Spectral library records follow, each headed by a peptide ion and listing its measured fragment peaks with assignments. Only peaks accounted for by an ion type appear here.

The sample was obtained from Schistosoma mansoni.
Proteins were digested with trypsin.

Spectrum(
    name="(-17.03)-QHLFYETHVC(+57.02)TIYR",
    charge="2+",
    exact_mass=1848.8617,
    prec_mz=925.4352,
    mz=[249.097, 362.181, 1341.628, 1178.561, 1049.514, 1488.694, 948.474, 509.250, 712.347, 221.103, 811.415, 481.256, 175.119, 334.187, 136.076, 644.321, 672.317, 215.138, 338.179, 1324.615, 1160.553],
    i=[1.00, 0.73, 0.50, 0.37, 0.37, 0.34, 0.28, 0.26, 0.25, 0.24, 0.22, 0.21, 0.16, 0.09, 0.08, 0.07, 0.07, 0.06, 0.06, 0.05, 0.05],
    annotation=["b2", "b3", "y10", "y9", "y8", "y11", "y7", "b4", "y5", "a2", "y6", "a4", "y1", "a3", "Y immonium", "a5", "b5", "internal TI", "y2", "y10-NH3", "y9-H2O"]
)
Conf.: 0.99

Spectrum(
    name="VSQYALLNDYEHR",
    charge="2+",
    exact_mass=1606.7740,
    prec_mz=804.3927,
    mz=[946.440, 136.076, 175.119, 604.284, 235.107, 833.351, 207.113, 1293.617, 1130.565, 312.178, 1059.525, 216.098, 297.155, 315.167, 379.163, 185.128, 719.309],
    i=[1.00, 0.92, 0.86, 0.75, 0.68, 0.66, 0.50, 0.47, 0.46, 0.45, 0.42, 0.34, 0.28, 0.25, 0.22, 0.22, 0.19],
    annotation=["y7", "Y immonium", "y1", "y4", "internal YA", "y6", "internal YA-CO", "y10", "y9", "y2", "y8", "internal SQ", "b3-H2O", "b3", "internal SQY", "internal AL", "y5"]
)
Conf.: 0.99

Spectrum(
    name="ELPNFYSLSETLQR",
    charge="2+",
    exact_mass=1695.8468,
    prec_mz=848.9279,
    mz=[933.501, 1096.562, 212.103, 1243.628, 136.076, 733.385, 120.081, 359.171, 175.119, 846.471, 215.139, 1357.669, 517.310, 1455.728, 183.149, 1454.736, 201.123, 211.144],
    i=[1.00, 0.89, 0.77, 0.56, 0.55, 0.43, 0.39, 0.37, 0.36, 0.29, 0.25, 0.20, 0.17, 0.16, 0.15, 0.14, 0.14, 0.11],
    annotation=["y8", "y9", "internal PN", "y10", "Y immonium", "y6", "F immonium", "internal PNF", "y1", "y7", "a2", "y11", "y4", "y12 13C", "internal LP-CO", "y12", "internal SL", "internal LP"]
)
Conf.: 0.99

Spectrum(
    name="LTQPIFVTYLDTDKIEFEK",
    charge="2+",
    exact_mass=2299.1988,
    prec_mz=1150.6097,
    mz=[358.212, 1501.748, 183.149, 211.144, 793.451, 1400.681, 1009.517, 197.128, 1124.553, 325.186, 1600.793, 1237.629, 440.249, 1958.006, 201.123, 423.225, 215.139, 457.282, 261.158, 665.353, 265.118, 339.203, 258.144],
    i=[1.00, 0.96, 0.92, 0.85, 0.59, 0.49, 0.48, 0.47, 0.45, 0.44, 0.44, 0.28, 0.28, 0.27, 0.25, 0.23, 0.21, 0.20, 0.20, 0.19, 0.19, 0.18, 0.17],
    annotation=["internal PIF", "y12", "internal PI-CO", "internal PI", "y6", "y11", "y8", "b2-H2O", "y9", "b3-H2O", "y13", "y10", "b4", "y16", "internal VT", "y3", "b2", "internal PIFV", "internal IF", "y5", "internal TY", "internal QPI", "y2-H2O"]
)
Conf.: 0.99